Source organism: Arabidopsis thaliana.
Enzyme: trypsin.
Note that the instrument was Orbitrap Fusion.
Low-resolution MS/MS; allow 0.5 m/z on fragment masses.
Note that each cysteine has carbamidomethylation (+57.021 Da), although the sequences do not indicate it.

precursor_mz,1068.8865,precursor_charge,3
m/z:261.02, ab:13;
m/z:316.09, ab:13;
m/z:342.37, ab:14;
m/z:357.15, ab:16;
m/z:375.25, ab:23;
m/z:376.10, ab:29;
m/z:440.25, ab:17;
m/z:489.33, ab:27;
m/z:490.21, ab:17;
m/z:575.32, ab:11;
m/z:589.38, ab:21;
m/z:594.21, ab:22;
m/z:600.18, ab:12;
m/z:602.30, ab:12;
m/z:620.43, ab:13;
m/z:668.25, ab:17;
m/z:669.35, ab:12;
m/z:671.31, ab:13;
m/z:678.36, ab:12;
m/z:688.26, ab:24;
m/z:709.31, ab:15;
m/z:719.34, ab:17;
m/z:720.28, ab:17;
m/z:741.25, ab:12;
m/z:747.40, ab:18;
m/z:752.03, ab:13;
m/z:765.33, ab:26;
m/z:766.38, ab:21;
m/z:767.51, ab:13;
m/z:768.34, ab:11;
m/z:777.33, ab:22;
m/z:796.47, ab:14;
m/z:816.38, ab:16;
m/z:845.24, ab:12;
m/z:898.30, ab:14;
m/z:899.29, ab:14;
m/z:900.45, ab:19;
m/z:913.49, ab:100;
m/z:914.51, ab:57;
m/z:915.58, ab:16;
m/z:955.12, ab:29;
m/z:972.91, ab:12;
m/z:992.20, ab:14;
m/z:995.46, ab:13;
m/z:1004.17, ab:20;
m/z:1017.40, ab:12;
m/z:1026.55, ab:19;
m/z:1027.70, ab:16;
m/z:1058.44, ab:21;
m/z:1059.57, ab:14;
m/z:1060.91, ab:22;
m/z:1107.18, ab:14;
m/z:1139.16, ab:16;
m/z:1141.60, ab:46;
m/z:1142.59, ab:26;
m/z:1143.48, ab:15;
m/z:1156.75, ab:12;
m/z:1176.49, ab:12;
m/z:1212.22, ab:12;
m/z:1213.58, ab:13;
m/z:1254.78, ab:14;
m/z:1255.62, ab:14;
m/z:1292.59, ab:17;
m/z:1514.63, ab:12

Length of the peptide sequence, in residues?
29 residues long.

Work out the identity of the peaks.
375.25  y3+ +EVK
589.38  y5+ +DV
688.26  y6+ +V
816.38  y8+ +AG
913.49  y9+ +P
1026.55  y10+ +L
1141.60  y11+ +D
1254.78  y12+ +L
261.02  b2+ +M[Oxidation]I
376.10  b3+ +D
489.33  b4+ +I
602.30  b5+ +L
765.33  b6+ +Y
357.15  y3-H2O+
671.31  y6-NH3+
747.40  b6-H2O+
914.51  y9+ isotope
1027.70  y10+ isotope
1142.59  y11+ isotope

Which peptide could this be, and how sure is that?
M[Oxidation]IDILYPTAQTIDSLMQLDLPAGVDVEVK, 98%

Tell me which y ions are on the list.
y3, y5, y6, y8, y9, y10, y11 and y12.